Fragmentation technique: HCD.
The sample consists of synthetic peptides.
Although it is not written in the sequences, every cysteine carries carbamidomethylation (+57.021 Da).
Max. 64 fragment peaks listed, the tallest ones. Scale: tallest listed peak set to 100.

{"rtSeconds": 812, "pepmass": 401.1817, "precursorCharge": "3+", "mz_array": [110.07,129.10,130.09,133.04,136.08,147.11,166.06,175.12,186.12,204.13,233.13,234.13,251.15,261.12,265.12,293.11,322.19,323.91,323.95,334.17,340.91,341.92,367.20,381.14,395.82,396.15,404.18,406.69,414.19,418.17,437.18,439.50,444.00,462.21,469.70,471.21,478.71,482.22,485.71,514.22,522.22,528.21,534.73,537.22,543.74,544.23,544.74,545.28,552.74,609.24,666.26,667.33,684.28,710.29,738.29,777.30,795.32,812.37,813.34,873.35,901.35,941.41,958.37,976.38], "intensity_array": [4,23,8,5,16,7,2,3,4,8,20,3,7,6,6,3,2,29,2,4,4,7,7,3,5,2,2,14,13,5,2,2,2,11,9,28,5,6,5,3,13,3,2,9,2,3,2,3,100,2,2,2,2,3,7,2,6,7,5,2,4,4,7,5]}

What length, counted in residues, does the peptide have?
Number of residues: 9.

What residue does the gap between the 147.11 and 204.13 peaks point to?
The gap is 57.02, which matches glycine (G), residue mass 57.02.

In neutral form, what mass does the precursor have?
1200.523 Da [(m/z − 1.00728) × 3].

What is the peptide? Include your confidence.
  PYECREYGK, confident, 99%

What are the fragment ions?
- y1-H2O, 129.10
- y1-NH3, 130.09
- immonium C(cam), 133.04
- immonium Y, 136.08
- y1, 147.11
- y2-H2O, 186.12
- y2, 204.13
- a2, 233.13
- b2, 261.12
- internal YE-CO, 265.12
- internal YE, 293.11
- y3, 367.20
- y6(2+), 406.69
- b6(2+), 418.17
- y7-H2O(2+), 462.21
- y7(2+), 471.21
- b8(2+), 528.21
- y8-H2O(2+), 543.74
- y8-NH3(2+), 544.23
- y8(2+), 552.74
- internal YECR, 609.24
- y6, 812.37
- y7, 941.41